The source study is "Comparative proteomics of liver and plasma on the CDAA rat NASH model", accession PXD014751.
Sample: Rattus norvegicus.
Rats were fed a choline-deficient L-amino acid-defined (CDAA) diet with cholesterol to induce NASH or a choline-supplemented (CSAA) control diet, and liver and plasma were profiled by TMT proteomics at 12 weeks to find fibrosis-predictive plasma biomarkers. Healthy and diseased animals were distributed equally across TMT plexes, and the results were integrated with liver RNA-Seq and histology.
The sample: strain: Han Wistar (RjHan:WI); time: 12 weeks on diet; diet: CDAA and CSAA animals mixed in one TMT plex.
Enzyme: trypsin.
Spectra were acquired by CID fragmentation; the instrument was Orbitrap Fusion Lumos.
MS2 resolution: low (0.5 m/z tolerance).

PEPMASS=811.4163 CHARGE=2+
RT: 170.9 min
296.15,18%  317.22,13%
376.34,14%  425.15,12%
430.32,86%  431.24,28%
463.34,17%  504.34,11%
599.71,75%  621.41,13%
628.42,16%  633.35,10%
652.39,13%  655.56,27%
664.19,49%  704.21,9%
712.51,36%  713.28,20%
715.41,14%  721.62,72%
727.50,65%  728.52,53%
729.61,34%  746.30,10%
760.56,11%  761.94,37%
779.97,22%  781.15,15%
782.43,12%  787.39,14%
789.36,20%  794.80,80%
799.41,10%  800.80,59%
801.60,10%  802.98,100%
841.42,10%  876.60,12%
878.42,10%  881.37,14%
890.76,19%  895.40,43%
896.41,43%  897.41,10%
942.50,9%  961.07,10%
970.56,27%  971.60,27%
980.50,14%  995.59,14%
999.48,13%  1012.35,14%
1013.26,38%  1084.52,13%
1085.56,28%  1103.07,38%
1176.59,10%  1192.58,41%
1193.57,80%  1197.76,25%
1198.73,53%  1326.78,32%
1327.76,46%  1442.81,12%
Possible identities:
1) (+229.16)-SIPTVNENLENY (99%)
Mods: a TMT 6/10/11-plex tag on the N-terminus
Molecular formula: C68[13C]4H113N16[15N]O25
Intensity explained: 25%
Backbone bonds with an ion: 9 of 11
Species: Rattus norvegicus
Stretches of unproven order: P3-T4, N11-Y12
Interpreted peaks:
296.15,y2 +NY
425.15,y3 +E
652.39,y5 +NL
895.40,y7 +NE
1192.58,y10 +PTV
317.22,b1 +(+229.16)-S
430.32,b2 +I
628.42,b4 +PT
727.50,b5 +V
841.42,b6 +N
970.56,b7 +E
1084.52,b8 +N
1197.76,b9 +L
1326.78,b10 +E
878.42,y7-NH3
431.24,b2 isotope